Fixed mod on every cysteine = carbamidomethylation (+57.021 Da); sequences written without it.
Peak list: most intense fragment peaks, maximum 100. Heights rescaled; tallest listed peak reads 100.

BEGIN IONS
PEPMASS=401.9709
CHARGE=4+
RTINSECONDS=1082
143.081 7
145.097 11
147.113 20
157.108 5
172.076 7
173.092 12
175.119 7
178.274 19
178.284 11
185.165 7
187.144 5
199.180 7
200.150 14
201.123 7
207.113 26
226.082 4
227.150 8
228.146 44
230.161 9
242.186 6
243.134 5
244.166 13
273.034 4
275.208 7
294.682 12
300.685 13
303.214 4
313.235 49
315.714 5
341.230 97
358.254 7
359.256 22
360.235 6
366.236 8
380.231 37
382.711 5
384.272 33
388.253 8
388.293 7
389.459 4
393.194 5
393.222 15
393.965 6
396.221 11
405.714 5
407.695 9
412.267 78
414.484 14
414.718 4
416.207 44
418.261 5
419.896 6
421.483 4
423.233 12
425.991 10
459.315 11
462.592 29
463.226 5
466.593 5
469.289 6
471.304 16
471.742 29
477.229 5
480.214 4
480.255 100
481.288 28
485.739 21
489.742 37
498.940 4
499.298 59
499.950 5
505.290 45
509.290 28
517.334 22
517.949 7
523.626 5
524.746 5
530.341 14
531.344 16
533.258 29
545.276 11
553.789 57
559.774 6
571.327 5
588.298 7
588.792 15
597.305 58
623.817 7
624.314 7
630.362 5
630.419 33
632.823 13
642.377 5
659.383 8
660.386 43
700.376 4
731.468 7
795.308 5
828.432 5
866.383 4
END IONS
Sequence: RALASFNQEERRK
ID confidence: 0.99
Chemical formula: C67H113N25O21
Theoretical neutral mass: 1603.8543 Da
Backbone bonds with an ion: 10 of 12
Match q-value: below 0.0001
Observed mass: 1603.854 Da
Matched peaks: {"y7++": 480.255, "b3": 341.230, "b4": 412.267, "b5": 499.298, "y9++": 597.305, "y8++": 553.789, "a3": 313.235, "b2": 228.146, "a4": 384.272, "y7-NH3++": 471.742, "b5-H2O": 481.288, "y1": 147.113, "a5": 471.304, "y9-NH3++": 588.792, "a2": 200.150, "y10++": 632.823, "y4++": 294.682, "y6++": 423.233, "y3": 459.315, "y8-NH3++": 545.276, "y3++": 230.161, "y10-NH3++": 624.314, "y9-H2O++": 588.298, "y10-H2O++": 623.817, "y6-NH3": 828.432, "y4-NH3": 571.327, "y6-NH3++": 414.718, "y2": 303.214, "y5-NH3": 700.376}

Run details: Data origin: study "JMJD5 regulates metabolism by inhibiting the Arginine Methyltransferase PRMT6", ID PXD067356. Species in the dataset: Homo sapiens and Mus musculus. The sample: genotype: JMJD5 catalytically dead mutant. enzyme=trypsin. Acquisition: HCD on Orbitrap Fusion Lumos.